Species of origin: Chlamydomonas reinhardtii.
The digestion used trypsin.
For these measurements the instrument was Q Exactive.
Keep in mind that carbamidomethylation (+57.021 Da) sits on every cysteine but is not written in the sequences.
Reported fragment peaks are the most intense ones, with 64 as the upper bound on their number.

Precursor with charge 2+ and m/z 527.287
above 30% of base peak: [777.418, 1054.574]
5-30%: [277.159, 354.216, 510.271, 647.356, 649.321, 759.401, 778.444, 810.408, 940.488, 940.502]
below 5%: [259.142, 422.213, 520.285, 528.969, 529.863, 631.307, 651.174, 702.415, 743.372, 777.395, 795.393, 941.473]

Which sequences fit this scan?
LYKEIMEK, probability 0.98

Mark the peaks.
y(4) = 520.29, y(5) = 649.32, y(6) = 777.42, y(7) = 940.49, b(2) = 277.16, y(5)-H2O = 631.31, y(6)-H2O = 759.40, b(2)-H2O = 259.14